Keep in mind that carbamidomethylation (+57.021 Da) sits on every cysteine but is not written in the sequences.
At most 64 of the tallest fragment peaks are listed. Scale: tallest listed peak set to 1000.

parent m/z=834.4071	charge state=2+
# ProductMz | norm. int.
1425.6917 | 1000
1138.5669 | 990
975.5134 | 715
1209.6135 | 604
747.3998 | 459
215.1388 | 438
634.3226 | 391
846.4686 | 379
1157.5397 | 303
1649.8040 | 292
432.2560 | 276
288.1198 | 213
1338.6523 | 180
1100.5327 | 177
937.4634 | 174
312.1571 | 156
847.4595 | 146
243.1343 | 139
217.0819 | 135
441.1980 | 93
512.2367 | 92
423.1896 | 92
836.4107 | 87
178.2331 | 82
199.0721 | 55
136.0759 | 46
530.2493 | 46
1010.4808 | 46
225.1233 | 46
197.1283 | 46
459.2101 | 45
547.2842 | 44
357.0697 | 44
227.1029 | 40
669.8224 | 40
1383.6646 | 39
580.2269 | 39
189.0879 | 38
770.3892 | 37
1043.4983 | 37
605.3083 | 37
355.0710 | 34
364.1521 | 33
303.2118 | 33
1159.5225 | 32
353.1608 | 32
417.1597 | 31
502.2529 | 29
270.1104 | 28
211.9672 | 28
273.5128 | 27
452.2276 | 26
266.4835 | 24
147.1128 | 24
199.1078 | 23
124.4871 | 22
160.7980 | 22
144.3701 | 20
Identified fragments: 147.1128 [y1 +K]; 303.2118 [y2 +R]; 432.2560 [y3 +E]; 547.2842 [y4 +D]; 634.3226 [y5 +S]; 747.3998 [y6 +L]; 846.4686 [y7 +V]; 975.5134 [y8 +E]; 1138.5669 [y9 +Y]; 1209.6135 [y10 +A]; 605.3083 [y10++]; 1338.6523 [y11 +E]; 669.8224 [y11++]; 1425.6917 [y12 +S]; 243.1343 [b2 +EI]; 459.2101 [b4 +SE]; 530.2493 [b5 +A]; 225.1233 [b2-H2O]; 312.1571 [b3-H2O]; 441.1980 [b4-H2O]; 512.2367 [b5-H2O]; 215.1388 [a2]; 502.2529 [a5]; 189.0879 [internal SE-CO]; 199.0721 [internal SE-H2O]; 217.0819 [internal SE]; 270.1104 [internal SEA-H2O]; 288.1198 [internal SEA]; 364.1521 [internal EAY]; 136.0759 [Imm-Y]
Plausible peptides: {"EISEAYEVLSDERK": 0.99}
Modified residues: none
Intensity explained: 77%
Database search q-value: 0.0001
Residues the ladder does not order: E1-I2

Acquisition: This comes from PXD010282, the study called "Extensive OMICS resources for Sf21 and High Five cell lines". The study covers Spodoptera frugiperda and Trichoplusia ni. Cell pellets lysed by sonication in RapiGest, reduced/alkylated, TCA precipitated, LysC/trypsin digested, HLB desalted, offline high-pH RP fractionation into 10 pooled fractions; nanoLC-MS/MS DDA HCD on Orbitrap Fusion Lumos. Sample conditions: strain: High Five; material: cells; extract: tryptic peptides, high pH reversed-phase prefractionated; method: MaxQuant Andromeda peak list, HCD FTMS. The peptides result from digestion with trypsin. Note that fragments of known charge are reported as if singly charged.